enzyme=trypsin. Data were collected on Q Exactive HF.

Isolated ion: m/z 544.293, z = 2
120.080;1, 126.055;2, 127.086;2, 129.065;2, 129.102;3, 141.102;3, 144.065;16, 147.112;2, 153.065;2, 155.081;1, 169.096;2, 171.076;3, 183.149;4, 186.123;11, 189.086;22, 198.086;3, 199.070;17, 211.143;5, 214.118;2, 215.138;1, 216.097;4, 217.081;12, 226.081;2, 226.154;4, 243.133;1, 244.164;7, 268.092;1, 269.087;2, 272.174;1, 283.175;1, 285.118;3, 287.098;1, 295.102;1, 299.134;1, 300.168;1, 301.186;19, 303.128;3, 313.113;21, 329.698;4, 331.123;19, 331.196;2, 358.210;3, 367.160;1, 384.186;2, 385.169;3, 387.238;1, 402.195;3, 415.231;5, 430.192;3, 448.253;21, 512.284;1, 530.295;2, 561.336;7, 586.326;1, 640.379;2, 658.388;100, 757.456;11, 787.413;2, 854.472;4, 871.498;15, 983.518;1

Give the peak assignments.
658.39  y5
189.09  a2
313.11  b3-H2O
331.12  b3
199.07  b2-H2O
871.50  y7
217.08  b2
186.12  int. NV-CO
757.46  y6
329.70  y5^2
854.47  y7-NH3
402.20  a4
430.19  b4
129.10  y1-H2O
303.13  a3
214.12  int. NV
147.11  y1
983.52  y8-NH3

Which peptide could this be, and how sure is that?
1. SENVNLRQK	85%
2. something unlisted	15%

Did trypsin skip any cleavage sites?
Yes; the enzyme missed 1, after R7.

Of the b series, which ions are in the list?
b2, b3 and b4.

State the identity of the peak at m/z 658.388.
The m/z 658.388 peak is y5, meaning the last 5 residues (NLRQK), charge 1+.

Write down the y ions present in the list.
y1, y5, y6 and y7.